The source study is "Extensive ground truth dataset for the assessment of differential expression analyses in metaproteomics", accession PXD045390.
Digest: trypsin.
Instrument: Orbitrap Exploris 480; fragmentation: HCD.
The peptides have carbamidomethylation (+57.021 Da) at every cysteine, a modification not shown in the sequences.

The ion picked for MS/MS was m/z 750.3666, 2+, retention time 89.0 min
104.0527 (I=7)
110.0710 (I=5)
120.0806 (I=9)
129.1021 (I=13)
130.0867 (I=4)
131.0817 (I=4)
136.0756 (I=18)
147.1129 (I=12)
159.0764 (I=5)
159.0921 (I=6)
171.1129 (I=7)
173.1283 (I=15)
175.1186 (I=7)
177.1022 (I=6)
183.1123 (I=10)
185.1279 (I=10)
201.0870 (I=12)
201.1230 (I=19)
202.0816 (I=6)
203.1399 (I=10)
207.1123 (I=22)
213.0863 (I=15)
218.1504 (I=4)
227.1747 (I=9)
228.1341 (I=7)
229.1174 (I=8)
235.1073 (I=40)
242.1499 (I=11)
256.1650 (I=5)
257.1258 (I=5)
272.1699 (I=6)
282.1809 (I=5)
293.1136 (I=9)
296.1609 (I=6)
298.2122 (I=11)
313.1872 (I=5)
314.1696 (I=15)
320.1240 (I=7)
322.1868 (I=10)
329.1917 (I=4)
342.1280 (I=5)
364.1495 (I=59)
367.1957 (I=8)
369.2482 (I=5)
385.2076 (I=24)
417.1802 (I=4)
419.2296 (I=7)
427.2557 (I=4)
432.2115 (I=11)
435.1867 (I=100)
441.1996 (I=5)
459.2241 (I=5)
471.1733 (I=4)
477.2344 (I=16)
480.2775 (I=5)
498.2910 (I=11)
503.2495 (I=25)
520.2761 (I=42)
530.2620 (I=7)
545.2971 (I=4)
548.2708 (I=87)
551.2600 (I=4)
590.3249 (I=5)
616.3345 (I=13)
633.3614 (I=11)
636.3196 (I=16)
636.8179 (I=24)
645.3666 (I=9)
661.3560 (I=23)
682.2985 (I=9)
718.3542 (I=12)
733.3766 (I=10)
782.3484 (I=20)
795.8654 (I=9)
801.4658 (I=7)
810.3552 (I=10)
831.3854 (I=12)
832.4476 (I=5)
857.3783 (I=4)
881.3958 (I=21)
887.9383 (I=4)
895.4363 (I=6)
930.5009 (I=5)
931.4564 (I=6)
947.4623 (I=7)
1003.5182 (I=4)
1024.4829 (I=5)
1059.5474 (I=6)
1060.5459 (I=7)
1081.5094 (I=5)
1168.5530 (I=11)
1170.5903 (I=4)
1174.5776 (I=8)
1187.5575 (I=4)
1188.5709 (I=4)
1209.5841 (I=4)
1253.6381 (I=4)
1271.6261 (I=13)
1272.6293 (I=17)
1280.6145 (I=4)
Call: VEPDEEGVWQLAK (prob. 90%)
PTMs: none
Error: -7.8 ppm
Explained intensity: 16%
Bond coverage: 8 of 12
Neutral mass: 1498.719 Da
Order not shown by the fragments: V1-E2, G7-V8, W9-L11
Fragment annotation: [(129.1021, "y1-18"), (130.0867, "y1-17"), (147.1129, "y1"), (159.0921, "imm(W)"), (201.1230, "a2"), (218.1504, "y2"), (229.1174, "b2"), (441.1996, "b4"), (636.3196, "y11^2"), (636.8179, "y11^2 13C"), (645.3666, "y5"), (801.4658, "y7"), (930.5009, "y8"), (1059.5474, "y9"), (1060.5459, "y9 13C"), (1174.5776, "y10"), (1253.6381, "y11-18"), (1271.6261, "y11"), (1272.6293, "y11 13C")]
Likely co-fragmented peptide: ASGSVVVAHYAGATVAQMNDFR, 3+, precursor 751.03. Ions: b2 159.0764, y1 175.1186, y2 322.1868, y4 551.2600, y5 682.2985, y6 810.3552, y7 881.3958, y9 1081.5094, b13 1170.5903, y12 1280.6145